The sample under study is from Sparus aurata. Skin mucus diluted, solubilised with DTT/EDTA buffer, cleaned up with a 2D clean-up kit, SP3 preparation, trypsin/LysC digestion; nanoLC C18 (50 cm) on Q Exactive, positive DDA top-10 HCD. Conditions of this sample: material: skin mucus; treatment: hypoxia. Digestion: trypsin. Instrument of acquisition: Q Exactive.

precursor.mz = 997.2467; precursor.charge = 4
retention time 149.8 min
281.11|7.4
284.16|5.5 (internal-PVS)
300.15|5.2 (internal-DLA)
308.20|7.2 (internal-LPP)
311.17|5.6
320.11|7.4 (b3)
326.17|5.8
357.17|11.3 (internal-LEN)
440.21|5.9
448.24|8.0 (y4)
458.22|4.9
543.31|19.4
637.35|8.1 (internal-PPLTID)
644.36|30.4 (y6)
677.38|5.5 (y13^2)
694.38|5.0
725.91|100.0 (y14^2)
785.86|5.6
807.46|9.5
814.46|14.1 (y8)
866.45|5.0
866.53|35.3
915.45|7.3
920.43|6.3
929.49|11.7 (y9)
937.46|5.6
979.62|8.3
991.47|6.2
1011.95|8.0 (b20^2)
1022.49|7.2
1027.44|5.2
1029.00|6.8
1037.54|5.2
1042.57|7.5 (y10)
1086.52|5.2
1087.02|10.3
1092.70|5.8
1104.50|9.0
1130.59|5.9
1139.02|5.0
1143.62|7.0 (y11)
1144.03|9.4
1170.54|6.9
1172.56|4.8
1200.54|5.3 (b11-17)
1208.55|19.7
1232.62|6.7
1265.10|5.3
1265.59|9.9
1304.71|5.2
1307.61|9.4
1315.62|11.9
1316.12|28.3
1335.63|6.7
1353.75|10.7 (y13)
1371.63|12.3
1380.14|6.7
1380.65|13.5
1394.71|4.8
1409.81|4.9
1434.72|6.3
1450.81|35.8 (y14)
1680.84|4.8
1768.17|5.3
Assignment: GMMLEDLENALAEHAPAGGDLASELPPLTIDGIPVSVDK (90%)
Mods: none | Matched intensity: 42% | Bond coverage: 10 of 38 | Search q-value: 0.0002 | Taxon: Sparus aurata | Residues whose order the peaks leave open: G1-M3, L4-D20, L21-L25, P27-L28, G32-I33, P34-V35, S36-K39